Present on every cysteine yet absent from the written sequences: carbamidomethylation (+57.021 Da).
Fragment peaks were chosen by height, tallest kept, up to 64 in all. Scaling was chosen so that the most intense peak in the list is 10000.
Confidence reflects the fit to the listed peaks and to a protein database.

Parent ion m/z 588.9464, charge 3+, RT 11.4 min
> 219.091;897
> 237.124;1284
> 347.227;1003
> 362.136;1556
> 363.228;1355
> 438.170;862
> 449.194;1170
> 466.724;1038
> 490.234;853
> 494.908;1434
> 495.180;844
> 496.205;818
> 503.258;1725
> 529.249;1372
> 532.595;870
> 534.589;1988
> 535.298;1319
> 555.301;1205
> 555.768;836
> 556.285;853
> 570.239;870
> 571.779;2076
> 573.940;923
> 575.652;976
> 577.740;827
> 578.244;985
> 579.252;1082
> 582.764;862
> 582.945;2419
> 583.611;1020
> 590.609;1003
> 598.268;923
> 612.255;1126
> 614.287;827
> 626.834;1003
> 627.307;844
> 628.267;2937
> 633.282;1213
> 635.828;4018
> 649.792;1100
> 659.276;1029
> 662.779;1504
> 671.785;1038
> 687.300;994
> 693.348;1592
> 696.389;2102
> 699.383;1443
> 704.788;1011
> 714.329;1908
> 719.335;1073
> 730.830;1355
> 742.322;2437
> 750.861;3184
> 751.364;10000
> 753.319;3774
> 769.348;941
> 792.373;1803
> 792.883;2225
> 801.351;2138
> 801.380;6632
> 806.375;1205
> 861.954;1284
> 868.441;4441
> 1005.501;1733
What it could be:
  YTDDKHHGDSVYSIK (prob. 0.99)
Molecular formula: C77H113N21O27
Calculated mass: 1763.8115 Da
Precursor error: +3.3 ppm
Intensity explained: 51%
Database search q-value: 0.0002
Measured neutral mass: 1763.817 Da
Order not fixed by the main ion series: G8-D9, S10-V11, I14-K15
Peak identities: {"y3": 347.227, "y6": 696.389, "y8": 868.441, "y9": 1005.501, "y9^2": 503.258, "y10^2": 571.779, "y11^2": 635.828, "y12^2": 693.348, "y13^2": 750.861, "y14^2": 801.380, "y14^3": 534.589, "b4": 495.180, "b7^2": 449.194, "b11^2": 628.267, "b13^2": 753.319, "y11-18^2": 626.834, "y11-17^2": 627.307, "y14-18^2": 792.373, "y14-17^2": 792.883, "b3-18": 362.136, "b6-18": 742.322, "b14-17^2": 801.351, "a2": 237.124, "p-18^3": 582.945}

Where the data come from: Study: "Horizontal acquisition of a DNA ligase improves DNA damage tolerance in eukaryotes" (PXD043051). Organism of origin: Adineta vaga. Experimental condition: material: whole animal soluble protein extract. For digestion, trypsin was used. The spectra were recorded on timsTOF Pro.